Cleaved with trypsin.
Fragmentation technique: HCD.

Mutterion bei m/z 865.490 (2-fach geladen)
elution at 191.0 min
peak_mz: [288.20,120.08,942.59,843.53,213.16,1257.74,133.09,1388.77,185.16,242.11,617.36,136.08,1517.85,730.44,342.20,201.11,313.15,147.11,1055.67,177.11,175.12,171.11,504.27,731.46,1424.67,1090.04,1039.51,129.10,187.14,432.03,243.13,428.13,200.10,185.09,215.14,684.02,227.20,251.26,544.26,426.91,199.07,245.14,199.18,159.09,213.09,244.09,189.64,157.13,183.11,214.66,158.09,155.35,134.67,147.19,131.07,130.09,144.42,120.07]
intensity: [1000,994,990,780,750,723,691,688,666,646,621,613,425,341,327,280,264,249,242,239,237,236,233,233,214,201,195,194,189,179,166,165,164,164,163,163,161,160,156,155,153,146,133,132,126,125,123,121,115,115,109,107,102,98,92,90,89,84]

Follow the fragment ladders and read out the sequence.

The precursor sits at m/z 865.490 with charge 2+, so the neutral mass is 1728.965 Da.

The y ions, taken from the C-terminus, build up from water plus a proton (19.018):
y1 175.12: +156.10 = R
y2 288.20: +113.08 = L/I
y4 504.27: +216.07 = a gap, perhaps D + T, or E + S
y5 617.36: +113.09 = L/I
y6 730.44: +113.08 = L/I
y7 843.53: +113.09 = L/I
y8 942.59: +99.06 = V
y9 1055.67: +113.08 = L/I
y11 1257.74: +202.07 = a gap, perhaps A + M, or D + S
y12 1388.77: +131.03 = M
What is left from the last y ion to MH+: 341.20 = unidentified residues

Series: b; read from: N-terminus; start: a proton (1.007):
b2 213.16: +212.15 = a gap, perhaps L/I + V
b3 342.20: +129.04 = E

Result: {212.15}EM{202.07}LVLLL{216.07}LR, incomplete where a mass is shown. L = Leu or Ile.

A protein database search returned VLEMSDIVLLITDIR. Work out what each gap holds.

- VL: calculated 212.152, observed 212.15
- SD: calculated 202.059, observed 202.07
- TD: calculated 216.075, observed 216.07
The whole peptide comes to 1728.970 Da, against 1728.965 measured.

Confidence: confident
Peak assignments: 158.09 is y1-NH3 | 175.12 is y1 | 185.16 is a2 | 187.14 is internal IT-CO | 213.16 is b2 | 215.14 is internal IT | 243.13 is internal LE | 288.20 is y2 | 342.20 is b3 | 504.27 is y4 | 617.36 is y5 | 730.44 is y6 | 843.53 is y7 | 942.59 is y8 | 1055.67 is y9 | 1257.74 is y11 | 1388.77 is y12